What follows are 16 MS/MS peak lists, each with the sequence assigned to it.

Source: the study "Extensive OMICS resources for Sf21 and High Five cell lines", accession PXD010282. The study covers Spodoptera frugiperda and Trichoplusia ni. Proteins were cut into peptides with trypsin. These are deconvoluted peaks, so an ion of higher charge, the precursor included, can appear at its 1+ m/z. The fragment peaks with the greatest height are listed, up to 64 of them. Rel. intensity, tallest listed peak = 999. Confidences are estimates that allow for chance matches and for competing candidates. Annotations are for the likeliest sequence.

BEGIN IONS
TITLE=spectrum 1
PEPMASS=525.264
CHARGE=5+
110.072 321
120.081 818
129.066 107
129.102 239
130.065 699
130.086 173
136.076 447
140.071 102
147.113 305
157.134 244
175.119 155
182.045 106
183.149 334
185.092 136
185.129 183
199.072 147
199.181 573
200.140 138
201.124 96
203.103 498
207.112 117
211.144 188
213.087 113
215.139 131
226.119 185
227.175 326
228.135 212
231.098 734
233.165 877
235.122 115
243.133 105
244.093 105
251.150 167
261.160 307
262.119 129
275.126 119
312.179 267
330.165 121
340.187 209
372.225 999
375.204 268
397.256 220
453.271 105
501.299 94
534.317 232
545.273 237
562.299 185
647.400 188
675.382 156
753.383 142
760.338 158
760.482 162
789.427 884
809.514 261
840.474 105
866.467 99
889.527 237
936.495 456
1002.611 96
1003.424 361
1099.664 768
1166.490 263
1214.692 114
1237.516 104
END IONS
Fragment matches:
147.113: y1+ +K
397.256: y3+ +HI
534.317: y4+ +H
647.400: y5+ +I
760.482: y6+ +I
889.527: y7+ +E
1002.611: y8+ +L
1099.664: y9+ +P
1214.692: y10+ +D
231.098: b2+ +TE
330.165: b3+ +V
129.102: y1-H2O+
130.086: y1-NH3+
213.087: b2-H2O+
203.103: a2+
340.187: int(PLE)
453.271: int(PLEI)
110.072: imm H
Interpretation: TEVQPHEGWSEQDPLEIIHHIK (99%)
Residues the ladder does not order: T1-E2, Q4-Q12, H20-I21

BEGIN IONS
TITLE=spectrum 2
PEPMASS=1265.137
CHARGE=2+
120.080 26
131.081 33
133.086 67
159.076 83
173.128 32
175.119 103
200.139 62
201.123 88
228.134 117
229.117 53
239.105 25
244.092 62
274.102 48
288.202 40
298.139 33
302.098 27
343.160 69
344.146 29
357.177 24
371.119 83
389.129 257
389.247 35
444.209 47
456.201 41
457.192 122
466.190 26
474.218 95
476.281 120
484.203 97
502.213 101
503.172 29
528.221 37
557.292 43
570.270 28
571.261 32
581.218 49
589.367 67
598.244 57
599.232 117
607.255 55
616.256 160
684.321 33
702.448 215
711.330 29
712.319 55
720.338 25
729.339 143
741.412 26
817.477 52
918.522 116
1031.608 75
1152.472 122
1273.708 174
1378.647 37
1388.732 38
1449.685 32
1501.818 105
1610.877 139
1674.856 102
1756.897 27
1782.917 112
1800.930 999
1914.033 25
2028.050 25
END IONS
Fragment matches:
175.119: y1+ +R
288.202: y2+ +I
389.247: y3+ +T
476.281: y4+ +S
589.367: y5+ +L
702.448: y6+ +L
817.477: y7+ +D
918.522: y8+ +T
1031.608: y9+ +I
1273.708: y11+ +NQ
1388.732: y12+ +D
1501.818: y13+ +L
1800.930: y16+ +PSD
2028.050: y18+ +NI
159.076: b2+ +SA
274.102: b3+ +D
389.129: b4+ +D
502.213: b5+ +I
616.256: b6+ +N
729.339: b7+ +I
1782.917: y16-H2O+
371.119: b4-H2O+
484.203: b5-H2O+
598.244: b6-H2O+
599.232: b6-NH3+
711.330: b7-H2O+
712.319: b7-NH3+
131.081: a2+
474.218: a5+
173.128: int(LS-CO)
200.139: int(IN-CO)
201.123: int(LS)
228.134: int(IN)
229.117: int(DI)
302.098: int(ADD)
343.160: int(DIN)
344.146: int(DDI)
Interpretation: SADDINIPSDLDNQITDLLSTIR (99%)
Species: Spodoptera frugiperda
Residues the ladder does not order: S1-A2, P8-D10, N13-Q14

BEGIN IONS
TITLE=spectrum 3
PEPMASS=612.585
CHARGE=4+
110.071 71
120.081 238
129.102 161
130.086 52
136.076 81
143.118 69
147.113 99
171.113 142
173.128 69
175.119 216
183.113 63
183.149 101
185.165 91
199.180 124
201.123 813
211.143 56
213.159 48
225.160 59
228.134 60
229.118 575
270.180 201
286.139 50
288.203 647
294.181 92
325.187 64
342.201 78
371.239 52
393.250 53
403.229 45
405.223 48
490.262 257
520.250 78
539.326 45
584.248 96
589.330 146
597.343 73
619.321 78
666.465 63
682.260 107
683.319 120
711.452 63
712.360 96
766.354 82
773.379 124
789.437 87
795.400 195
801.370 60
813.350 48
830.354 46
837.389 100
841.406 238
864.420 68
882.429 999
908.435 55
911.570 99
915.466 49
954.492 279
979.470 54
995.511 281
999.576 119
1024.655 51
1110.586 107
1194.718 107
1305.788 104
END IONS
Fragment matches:
175.119: y1+ +R
584.248: y4+ +DM(+15.99)F
683.319: y5+ +V
830.354: y6+ +M(+15.99)
129.102: b2++ +KK
1305.788: b12+
405.223: y3-CH4SO+
520.250: y4-CH4SO+
619.321: y5-CH4SO+
766.354: y6-CH4SO+
837.389: y7-CH4SO+
908.435: y8-CH4SO+
979.470: y9-CH4SO+
120.081: imm F
Interpretation: KKPNLILNVDGIVAAAM(+15.99)VDM(+15.99)FR (90%)
Residues the ladder does not order: P3-I12, V13-A16, D19-F21

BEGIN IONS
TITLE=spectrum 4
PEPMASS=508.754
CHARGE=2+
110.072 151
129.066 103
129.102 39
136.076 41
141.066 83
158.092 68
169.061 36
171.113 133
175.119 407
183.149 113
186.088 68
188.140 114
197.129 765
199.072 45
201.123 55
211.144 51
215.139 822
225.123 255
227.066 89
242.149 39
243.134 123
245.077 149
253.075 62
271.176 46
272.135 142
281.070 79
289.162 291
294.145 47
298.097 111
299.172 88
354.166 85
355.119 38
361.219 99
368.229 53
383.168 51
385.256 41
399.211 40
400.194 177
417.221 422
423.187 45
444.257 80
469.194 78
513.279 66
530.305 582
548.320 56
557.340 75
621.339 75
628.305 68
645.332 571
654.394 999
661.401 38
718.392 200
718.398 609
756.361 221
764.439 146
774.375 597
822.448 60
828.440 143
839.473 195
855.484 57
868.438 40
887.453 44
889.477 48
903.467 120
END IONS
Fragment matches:
175.119: y1+ +R
289.162: y2+ +N
417.221: y3+ +Q
530.305: y4+ +L
645.332: y5+ +D
774.375: y6+ +E
887.453: y7+ +L
243.134: b2+ +EL
158.092: y1-NH3+
272.135: y2-NH3+
399.211: y3-H2O+
400.194: y3-NH3+
513.279: y4-NH3+
628.305: y5-NH3+
756.361: y6-H2O+
225.123: b2-H2O+
354.166: b3-H2O+
469.194: b4-H2O+
215.139: a2+
227.066: int(ED-H2O)
242.149: int(LQ)
245.077: int(ED)
Interpretation: ELEDLQNR (99%)
Residues the ladder does not order: none

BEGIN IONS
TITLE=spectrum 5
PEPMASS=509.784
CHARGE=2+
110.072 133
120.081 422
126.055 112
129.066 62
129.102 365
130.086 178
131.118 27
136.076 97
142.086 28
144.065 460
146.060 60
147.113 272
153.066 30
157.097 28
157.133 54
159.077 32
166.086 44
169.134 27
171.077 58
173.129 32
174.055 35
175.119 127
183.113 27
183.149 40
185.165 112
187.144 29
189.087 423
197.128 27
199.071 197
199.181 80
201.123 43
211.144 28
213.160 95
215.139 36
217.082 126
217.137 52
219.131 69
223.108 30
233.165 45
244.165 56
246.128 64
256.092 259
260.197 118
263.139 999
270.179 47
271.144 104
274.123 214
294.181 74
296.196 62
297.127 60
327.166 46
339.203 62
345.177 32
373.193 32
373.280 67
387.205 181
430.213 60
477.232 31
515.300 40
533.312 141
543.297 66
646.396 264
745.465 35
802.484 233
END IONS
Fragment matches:
147.113: y1+ +K
260.197: y2+ +I
373.280: y3+ +L
533.312: y4+ +C(+57.02)
646.396: y5+ +L
745.465: y6+ +V
802.484: y7+ +G
217.082: b2+ +DT
129.102: y1-H2O+
130.086: y1-NH3+
515.300: y4-H2O+
199.071: b2-H2O+
256.092: b3-H2O+
189.087: a2+
270.179: int(GVL)
373.193: int(VLC(+57.02))
387.205: int(LC(+57.02)L)
430.213: int(GVLC(+57.02))
Interpretation: DTGVLC(+57.02)LIK (99%)
Residues the ladder does not order: D1-T2

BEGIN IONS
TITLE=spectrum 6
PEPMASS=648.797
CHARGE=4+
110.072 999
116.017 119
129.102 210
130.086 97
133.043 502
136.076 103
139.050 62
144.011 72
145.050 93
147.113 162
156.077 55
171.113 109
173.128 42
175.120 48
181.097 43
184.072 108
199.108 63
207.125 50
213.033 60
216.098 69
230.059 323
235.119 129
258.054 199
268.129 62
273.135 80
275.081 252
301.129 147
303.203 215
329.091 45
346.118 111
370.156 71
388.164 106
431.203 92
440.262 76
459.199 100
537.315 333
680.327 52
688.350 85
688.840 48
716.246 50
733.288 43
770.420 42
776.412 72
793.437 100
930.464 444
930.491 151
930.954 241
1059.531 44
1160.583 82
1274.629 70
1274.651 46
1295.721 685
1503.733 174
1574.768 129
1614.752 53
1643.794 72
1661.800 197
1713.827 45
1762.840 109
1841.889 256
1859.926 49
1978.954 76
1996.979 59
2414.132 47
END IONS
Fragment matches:
147.113: y1+ +K
303.203: y3+ +GV
440.262: y4+ +H
537.315: y5+ +P
793.437: y7+ +QQ
930.491: y8+ +H
1059.531: y9+ +E
1160.583: y10+ +T
1274.629: y11+ +N
1503.733: y14+ +GAT
1574.768: y15+ +A
1661.800: y16+ +S
1762.840: y17+ +T
275.081: b2+ +C(+57.02)N
346.118: b3+ +A
129.102: y1-H2O+
130.086: y1-NH3+
776.412: y7-NH3+
1643.794: y16-H2O+
1841.889: y18-H2O+
1978.954: y19-H2O+
2414.132: y23-H2O+
258.054: b2-NH3+
329.091: b3-NH3+
716.246: b6-NH3+
133.043: a1+
171.113: int(PT-CO)
181.097: int(PT-H2O)
199.108: int(PT)
207.125: int(HP-CO)
216.098: int(TN)
235.119: int(HP)
273.135: int(YH-CO)
301.129: int(YH)
388.164: int(SYH)
459.199: int(ASYH)
110.072: imm H
136.076: imm Y
Interpretation: C(+57.02)NASYHPTSAGATNTEHQQPHGVK (99%)
Species: Spodoptera frugiperda
Residues the ladder does not order: C1-N2, S4-P7, G11-T13, G22-V23

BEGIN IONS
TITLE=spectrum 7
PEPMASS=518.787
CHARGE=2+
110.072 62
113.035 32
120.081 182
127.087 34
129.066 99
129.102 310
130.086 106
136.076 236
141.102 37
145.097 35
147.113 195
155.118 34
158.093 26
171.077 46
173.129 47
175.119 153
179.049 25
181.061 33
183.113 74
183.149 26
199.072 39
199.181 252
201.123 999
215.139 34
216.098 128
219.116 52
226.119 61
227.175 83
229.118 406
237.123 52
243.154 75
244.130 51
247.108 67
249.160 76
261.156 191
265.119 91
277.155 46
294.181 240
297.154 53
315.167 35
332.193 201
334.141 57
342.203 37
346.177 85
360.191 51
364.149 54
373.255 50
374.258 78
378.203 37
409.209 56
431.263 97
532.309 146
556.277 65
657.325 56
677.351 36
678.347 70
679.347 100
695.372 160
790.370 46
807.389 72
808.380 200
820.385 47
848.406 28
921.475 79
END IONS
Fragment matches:
147.113: y1+ +K
261.156: y2+ +N
332.193: y3+ +A
431.263: y4+ +V
532.309: y5+ +T
695.372: y6+ +Y
229.118: b2+ +DL
342.203: b3+ +L
129.102: y1-H2O+
130.086: y1-NH3+
244.130: y2-NH3+
315.167: y3-NH3+
678.347: y6-NH3+
201.123: a2+
199.181: int(LL-CO)
227.175: int(LL)
237.123: int(YT-CO)
247.108: int(YT-H2O)
249.160: int(LY-CO)
265.119: int(YT)
277.155: int(LY)
360.191: int(LYT-H2O)
378.203: int(LYT)
136.076: imm Y
Interpretation: DLLYTVANK (99%)
Residues the ladder does not order: D1-L2

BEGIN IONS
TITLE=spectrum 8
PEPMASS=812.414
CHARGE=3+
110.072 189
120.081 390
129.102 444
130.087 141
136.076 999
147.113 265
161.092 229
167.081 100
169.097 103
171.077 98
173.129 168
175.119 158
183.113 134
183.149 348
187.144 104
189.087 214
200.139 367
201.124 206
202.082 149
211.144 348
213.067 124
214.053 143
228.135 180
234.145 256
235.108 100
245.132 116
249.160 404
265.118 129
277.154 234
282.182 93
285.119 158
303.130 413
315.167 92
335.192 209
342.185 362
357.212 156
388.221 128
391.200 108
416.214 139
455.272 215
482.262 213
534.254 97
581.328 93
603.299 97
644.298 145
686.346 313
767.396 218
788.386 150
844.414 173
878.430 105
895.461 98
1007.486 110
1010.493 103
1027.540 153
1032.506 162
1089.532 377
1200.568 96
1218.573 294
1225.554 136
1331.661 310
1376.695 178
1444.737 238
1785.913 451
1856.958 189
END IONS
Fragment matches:
147.113: y1+ +K
234.145: y2+ +S
335.192: y3+ +T
482.262: y4+ +F
581.328: y5+ +V
767.396: y7+ +GE
1032.506: y9+ +HQ
1089.532: y10+ +G
1218.573: y11+ +E
1331.661: y12+ +L
1444.737: y13+ +L
1785.913: y16+ +PIM
1856.958: y17+ +A
189.087: b2+ +TS
303.130: b3+ +N
416.214: b4+ +L
129.102: y1-H2O+
130.087: y1-NH3+
878.430: y8-NH3+
1200.568: y11-H2O+
171.077: b2-H2O+
285.119: b3-H2O+
161.092: a2+
388.221: a4+
169.097: int(AP)
183.149: int(PI-CO)
200.139: int(NL-CO)
202.082: int(SN)
211.144: int(PI)
228.135: int(NL)
235.108: int(YA)
245.132: int(IM)
249.160: int(LY-CO)
277.154: int(LY)
282.182: int(API)
315.167: int(SNL)
342.185: int(PIM)
391.200: int(NLY)
455.272: int(PIML)
110.072: imm H
120.081: imm F
136.076: imm Y
Interpretation: TSNLYAPIMLLEGHQGEVFTSK (99%)
Residues the ladder does not order: T1-S2, P7-M9, H14-Q15, G16-E17

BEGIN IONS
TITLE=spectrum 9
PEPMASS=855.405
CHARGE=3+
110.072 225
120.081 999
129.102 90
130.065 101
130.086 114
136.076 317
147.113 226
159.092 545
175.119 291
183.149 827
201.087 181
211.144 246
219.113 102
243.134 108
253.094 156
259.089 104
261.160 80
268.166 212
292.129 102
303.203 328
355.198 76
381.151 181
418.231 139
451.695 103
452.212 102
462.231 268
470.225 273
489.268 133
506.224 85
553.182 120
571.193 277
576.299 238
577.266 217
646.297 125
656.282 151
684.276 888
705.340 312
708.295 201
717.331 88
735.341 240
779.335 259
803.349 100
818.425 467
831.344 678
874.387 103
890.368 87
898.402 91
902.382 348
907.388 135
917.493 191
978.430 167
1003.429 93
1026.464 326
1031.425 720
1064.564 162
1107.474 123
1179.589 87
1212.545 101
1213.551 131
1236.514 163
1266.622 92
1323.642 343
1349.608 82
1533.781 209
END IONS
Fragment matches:
147.113: y1+ +K
303.203: y3+ +GV
418.231: y4+ +D
489.268: y5+ +A
576.299: y6+ +S
705.340: y7+ +E
818.425: y8+ +I
917.493: y9+ +V
1064.564: y10+ +F
1179.589: y11+ +D
1266.622: y12+ +S
1323.642: y13+ +G
1533.781: y15+ +PI
253.094: b2+ +HD
571.193: b5+ +C(+57.02)SA
684.276: b6+ +L
831.344: b7+ +F
902.382: b8+ +A
451.695: b8++
1031.425: b9+ +E
129.102: y1-H2O+
130.086: y1-NH3+
553.182: b5-H2O+
656.282: a6+
803.349: a7+
874.387: a8+
1003.429: a9+
183.149: int(PI-CO)
201.087: int(AE)
211.144: int(PI)
219.113: int(FA)
243.134: int(IE)
261.160: int(LF)
268.166: int(PIG)
355.198: int(PIGS)
470.225: int(PIGSD)
110.072: imm H
120.081: imm F
Interpretation: HDC(+57.02)SALFAEPIGSDFVIESADGVK (99%)
Species: Spodoptera frugiperda
Residues the ladder does not order: H1-D2, C3-A5, P10-I11, G22-V23

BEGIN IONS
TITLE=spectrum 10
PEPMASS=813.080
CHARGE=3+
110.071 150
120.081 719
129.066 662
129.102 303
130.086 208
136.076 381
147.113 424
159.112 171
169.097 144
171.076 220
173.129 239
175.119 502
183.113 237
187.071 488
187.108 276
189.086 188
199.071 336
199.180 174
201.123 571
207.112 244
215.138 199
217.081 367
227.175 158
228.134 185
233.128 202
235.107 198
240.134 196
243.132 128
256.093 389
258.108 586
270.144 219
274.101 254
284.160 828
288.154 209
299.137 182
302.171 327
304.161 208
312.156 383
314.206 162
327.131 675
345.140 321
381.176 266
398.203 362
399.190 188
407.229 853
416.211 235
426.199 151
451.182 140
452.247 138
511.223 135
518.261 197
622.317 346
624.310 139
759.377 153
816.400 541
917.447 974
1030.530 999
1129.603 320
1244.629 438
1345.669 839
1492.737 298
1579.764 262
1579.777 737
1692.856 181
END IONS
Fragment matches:
147.113: y1+ +K
407.229: y3+ +PY
622.317: y5+ +SQ
759.377: y6+ +H
816.400: y7+ +G
917.447: y8+ +T
1030.530: y9+ +L
1129.603: y10+ +V
1244.629: y11+ +D
1345.669: y12+ +T
1492.737: y13+ +F
1579.777: y14+ +S
1692.856: y15+ +L
129.066: b2+ +AG
258.108: b3+ +E
345.140: b4+ +S
129.102: y1-H2O+
130.086: y1-NH3+
518.261: y4-NH3+
327.131: b4-H2O+
426.199: b5-H2O+
159.112: int(SV-CO)
169.097: int(SV-H2O)
171.076: int(TS-H2O)
173.129: int(VT-CO)
183.113: int(VT-H2O)
187.071: int(GE)
187.108: int(SV)
189.086: int(TS)
199.071: int(ES-H2O)
199.180: int(LL-CO)
201.123: int(VT)
207.112: int(SF-CO)
215.138: int(LT)
217.081: int(ES)
227.175: int(LL)
235.107: int(SF)
256.093: int(GES-H2O)
270.144: int(SVT-H2O)
274.101: int(GES)
284.160: int(TSL-H2O)
288.154: int(SVT)
302.171: int(TSL)
314.206: int(SLL)
451.182: int(SFTD)
110.071: imm H
120.081: imm F
136.076: imm Y
Interpretation: AGESVTSLLSFTDVLTGHSQPYK (99%)
Residues the ladder does not order: A1-G2, V5-L8, S19-Q20, P21-Y22

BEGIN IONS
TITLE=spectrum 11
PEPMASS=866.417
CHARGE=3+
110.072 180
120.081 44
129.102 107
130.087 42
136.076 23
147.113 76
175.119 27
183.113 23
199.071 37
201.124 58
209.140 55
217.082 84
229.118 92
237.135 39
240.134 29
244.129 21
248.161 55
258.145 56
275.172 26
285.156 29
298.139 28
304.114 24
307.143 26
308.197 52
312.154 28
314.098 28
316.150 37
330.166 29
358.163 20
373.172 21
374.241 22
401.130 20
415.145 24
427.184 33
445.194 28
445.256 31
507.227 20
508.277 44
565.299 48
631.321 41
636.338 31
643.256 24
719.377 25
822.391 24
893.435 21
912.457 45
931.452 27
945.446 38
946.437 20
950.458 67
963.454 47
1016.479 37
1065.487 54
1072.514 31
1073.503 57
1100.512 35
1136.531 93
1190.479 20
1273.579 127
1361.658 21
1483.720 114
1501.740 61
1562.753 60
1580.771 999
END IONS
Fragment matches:
147.113: y1+ +K
248.161: y2+ +T
508.277: y4+ +PY
565.299: y5+ +G
636.338: y6+ +A
893.435: y9+ +AGE
950.458: y10+ +G
1065.487: y11+ +D
1136.531: y12+ +A
1273.579: y13+ +H
1483.720: y15+ +PI
1580.771: y16+ +P
912.457: y19++ +SGV
229.118: b2+ +LD
316.150: b3+ +S
445.194: b4+ +E
129.102: y1-H2O+
130.087: y1-NH3+
1562.753: y16-H2O+
298.139: b3-H2O+
427.184: b4-H2O+
643.256: b6-H2O+
201.124: a2+
199.071: int(SE-H2O)
217.082: int(SE)
240.134: int(ISG-H2O)
244.129: int(SGV)
258.145: int(ISG)
304.114: int(SES)
308.197: int(PPI)
312.154: int(SEI-H2O)
330.166: int(SEI)
445.256: int(PPIH)
631.321: int(PPIHAD)
110.072: imm H
136.076: imm Y
Interpretation: LDSESEISGVPPIHADGAGEAGPYTK (99%)
Species: Spodoptera frugiperda
Residues the ladder does not order: L1-D2, S5-I7, S8-V10, P12-I13, A18-E20, P23-Y24

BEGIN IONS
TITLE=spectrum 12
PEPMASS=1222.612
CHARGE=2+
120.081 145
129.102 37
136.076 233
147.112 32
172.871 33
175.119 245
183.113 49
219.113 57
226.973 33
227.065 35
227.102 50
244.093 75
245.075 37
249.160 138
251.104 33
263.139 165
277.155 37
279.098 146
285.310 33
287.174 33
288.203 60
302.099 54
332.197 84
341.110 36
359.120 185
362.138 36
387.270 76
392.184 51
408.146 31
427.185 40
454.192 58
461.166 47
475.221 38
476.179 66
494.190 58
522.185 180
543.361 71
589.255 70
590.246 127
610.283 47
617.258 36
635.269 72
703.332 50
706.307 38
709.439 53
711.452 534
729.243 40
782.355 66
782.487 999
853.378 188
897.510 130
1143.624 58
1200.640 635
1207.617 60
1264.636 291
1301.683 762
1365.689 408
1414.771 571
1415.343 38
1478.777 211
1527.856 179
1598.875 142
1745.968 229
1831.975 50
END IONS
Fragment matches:
175.119: y1+ +R
288.203: y2+ +L
387.270: y3+ +V
543.361: y5+ +GV
711.452: y7+ +PA
782.487: y8+ +A
897.510: y9+ +D
1207.617: y11+ +YM(+15.99)
1264.636: y12+ +G
1365.689: y13+ +T
1478.777: y14+ +L
244.093: b3+ +GGE
359.120: b4+ +D
522.185: b5+ +Y
635.269: b6+ +I
853.378: b8+ +FA
1200.640: y12-CH4SO+
1301.683: y13-CH4SO+
1414.771: y14-CH4SO+
1527.856: y15-CH4SO+
1745.968: y17-CH4SO+
341.110: b4-H2O+
617.258: b6-H2O+
494.190: a5+
219.113: int(FA)
227.065: int(ED-H2O)
245.075: int(ED)
249.160: int(YI-CO)
251.104: int(DY-CO)
277.155: int(YI)
279.098: int(DY)
302.099: int(GED)
332.197: int(IFA)
392.184: int(DYI)
120.081: imm F
136.076: imm Y
Interpretation: GGEDYIFALLTGYM(+15.99)DAPAGVVLR (99%)
Species: Spodoptera frugiperda
Residues the ladder does not order: G1-E3, F7-A8, Y13-M14, P17-A18, G19-V20

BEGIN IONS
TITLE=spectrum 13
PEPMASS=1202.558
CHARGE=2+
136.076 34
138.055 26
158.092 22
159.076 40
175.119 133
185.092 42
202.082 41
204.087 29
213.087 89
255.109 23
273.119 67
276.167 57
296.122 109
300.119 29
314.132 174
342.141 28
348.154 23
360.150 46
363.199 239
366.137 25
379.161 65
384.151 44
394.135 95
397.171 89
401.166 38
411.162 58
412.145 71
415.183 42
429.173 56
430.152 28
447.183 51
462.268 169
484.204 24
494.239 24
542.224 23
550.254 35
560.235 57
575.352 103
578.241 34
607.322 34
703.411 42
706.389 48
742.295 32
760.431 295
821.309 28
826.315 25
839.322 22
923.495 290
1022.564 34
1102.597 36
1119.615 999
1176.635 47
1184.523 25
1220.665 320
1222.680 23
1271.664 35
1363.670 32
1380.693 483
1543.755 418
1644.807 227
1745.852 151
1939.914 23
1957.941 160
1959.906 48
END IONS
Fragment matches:
175.119: y1+ +R
276.167: y2+ +T
363.199: y3+ +S
462.268: y4+ +V
575.352: y5+ +I
703.411: y6+ +Q
760.431: y7+ +G
923.495: y8+ +Y
1022.564: y9+ +V
1119.615: y10+ +P
1220.665: y11+ +T
1380.693: y12+ +C(+57.02)
1543.755: y13+ +Y
1644.807: y14+ +T
1745.852: y15+ +T
1957.941: y17+ +PD
159.076: b2+ +TG
273.119: b3+ +N
360.150: b4+ +S
447.183: b5+ +S
158.092: y1-NH3+
1102.597: y10-NH3+
1363.670: y12-NH3+
1939.914: y17-H2O+
255.109: b3-H2O+
342.141: b4-H2O+
429.173: b5-H2O+
430.152: b5-NH3+
742.295: b8-H2O+
185.092: int(SP)
202.082: int(NS)
213.087: int(PD)
300.119: int(SPD)
401.166: int(SPDT)
415.183: int(PDTT)
578.241: int(PDTTY)
136.076: imm Y
Interpretation: TGNSSPDTTYC(+57.02)TPVYGQIVSTR (99%)
Residues the ladder does not order: T1-G2, P6-D7

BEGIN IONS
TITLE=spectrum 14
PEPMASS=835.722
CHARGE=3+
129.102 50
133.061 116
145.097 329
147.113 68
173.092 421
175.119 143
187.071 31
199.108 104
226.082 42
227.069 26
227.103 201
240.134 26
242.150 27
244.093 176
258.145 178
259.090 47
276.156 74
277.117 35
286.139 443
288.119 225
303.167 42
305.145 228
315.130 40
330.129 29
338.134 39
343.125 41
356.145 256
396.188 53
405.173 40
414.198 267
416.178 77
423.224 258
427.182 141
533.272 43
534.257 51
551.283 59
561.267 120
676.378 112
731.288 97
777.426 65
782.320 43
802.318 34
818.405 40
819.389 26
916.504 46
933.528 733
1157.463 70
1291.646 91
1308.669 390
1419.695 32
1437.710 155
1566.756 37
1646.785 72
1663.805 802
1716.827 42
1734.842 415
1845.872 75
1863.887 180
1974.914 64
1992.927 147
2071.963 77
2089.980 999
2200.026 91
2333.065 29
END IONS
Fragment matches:
175.119: y1+ +R
676.378: y5+
933.528: y7+ +TR
1308.669: y10+ +PYD
1437.710: y11+ +E
1566.756: y12+ +E
1663.805: y13+ +P
1734.842: y14+ +A
1863.887: y15+ +E
1992.927: y16+ +E
2089.980: y17+ +P
2333.065: y19+ +DQ
173.092: b2+ +TA
288.119: b3+ +D
416.178: b4+ +Q
916.504: y7-NH3+
1291.646: y10-NH3+
1419.695: y11-H2O+
1646.785: y13-NH3+
1716.827: y14-H2O+
1845.872: y15-H2O+
1974.914: y16-H2O+
2071.963: y17-H2O+
2200.026: y18-H2O+
145.097: a2+
187.071: int(AD)
199.108: int(PE-CO)
227.103: int(PE)
244.093: int(DQ)
259.090: int(EE)
315.130: int(ADQ)
330.129: int(EEA)
338.134: int(PEE-H2O)
356.145: int(PEE)
427.182: int(PEEA)
731.288: int(PEEPYD)
Interpretation: TADQPEEAPEEPYDTRPLYQR (99%)
Residues the ladder does not order: T1-A2, P12-D14, T15-R16, P17-Q20

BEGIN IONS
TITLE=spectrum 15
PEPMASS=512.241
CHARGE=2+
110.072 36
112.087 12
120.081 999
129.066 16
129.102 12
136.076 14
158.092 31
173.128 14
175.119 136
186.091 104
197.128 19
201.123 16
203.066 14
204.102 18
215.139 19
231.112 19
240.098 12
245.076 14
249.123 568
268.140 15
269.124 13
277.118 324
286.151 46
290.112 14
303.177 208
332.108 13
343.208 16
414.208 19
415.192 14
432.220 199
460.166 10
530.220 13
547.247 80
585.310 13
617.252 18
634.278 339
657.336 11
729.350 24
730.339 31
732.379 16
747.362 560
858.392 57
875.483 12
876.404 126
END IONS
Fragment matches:
175.119: y1+ +R
303.177: y2+ +Q
432.220: y3+ +E
547.247: y4+ +D
634.278: y5+ +S
747.362: y6+ +L
876.404: y7+ +E
277.118: b2+ +FE
158.092: y1-NH3+
286.151: y2-NH3+
414.208: y3-H2O+
415.192: y3-NH3+
530.220: y4-NH3+
617.252: y5-NH3+
729.350: y6-H2O+
730.339: y6-NH3+
858.392: y7-H2O+
249.123: a2+
173.128: int(LS-CO)
201.123: int(LS)
203.066: int(SD)
245.076: int(DE)
332.108: int(SDE)
460.166: int(SDEQ)
112.087: imm R-NH3
120.081: imm F
Interpretation: FELSDEQR (99%)
Species: Spodoptera frugiperda
Residues the ladder does not order: none

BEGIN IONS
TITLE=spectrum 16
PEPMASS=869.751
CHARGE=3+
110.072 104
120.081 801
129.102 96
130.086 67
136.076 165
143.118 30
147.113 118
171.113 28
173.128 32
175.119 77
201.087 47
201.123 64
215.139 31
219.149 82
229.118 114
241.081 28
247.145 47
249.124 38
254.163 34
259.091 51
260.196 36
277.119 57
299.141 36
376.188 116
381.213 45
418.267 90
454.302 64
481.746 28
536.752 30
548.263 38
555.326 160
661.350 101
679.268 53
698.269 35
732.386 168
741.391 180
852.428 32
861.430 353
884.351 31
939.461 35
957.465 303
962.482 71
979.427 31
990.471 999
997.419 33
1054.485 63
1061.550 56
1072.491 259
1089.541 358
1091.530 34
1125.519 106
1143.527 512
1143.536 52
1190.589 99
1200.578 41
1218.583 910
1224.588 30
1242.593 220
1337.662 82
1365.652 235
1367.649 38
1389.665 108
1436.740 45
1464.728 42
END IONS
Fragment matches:
147.113: y1+ +K
260.196: y2+ +L
418.267: y4+ +GT
555.326: y5+ +H
741.391: y7+ +GE
957.465: y9+ +SE
1072.491: y10+ +D
536.752: y10++
1143.527: y11+ +A
1242.593: y12+ +V
1389.665: y13+ +F
254.163: b2+ +RP
548.263: b4+ +YM
661.350: b5+ +L
732.386: b6+ +A
861.430: b7+ +E
990.471: b8+ +E
1089.541: b9+ +V
1218.583: b10+ +E
1365.652: b11+ +F
1464.728: b12+ +V
129.102: y1-H2O+
130.086: y1-NH3+
201.123: y4-NH3++
852.428: y8-H2O+
939.461: y9-H2O+
1054.485: y10-H2O+
1125.519: y11-H2O+
1224.588: y12-H2O+
1200.578: b10-H2O+
962.482: a8+
1061.550: a9+
1190.589: a10+
1337.662: a11+
143.118: int(VA-CO)
171.113: int(VA)
201.087: int(AE)
215.139: int(TL)
219.149: int(FV-CO)
229.118: int(EV)
241.081: int(EE-H2O)
247.145: int(FV)
249.124: int(EF-CO)
259.091: int(EE)
277.119: int(EF)
376.188: int(VEF)
110.072: imm H
120.081: imm F
136.076: imm Y
Interpretation: RPYMLAEEVEFVADSEGEHGTLK (99%)
Species: Spodoptera frugiperda
Residues the ladder does not order: R1-P2, Y3-M4, S15-E16, G17-E18, G20-T21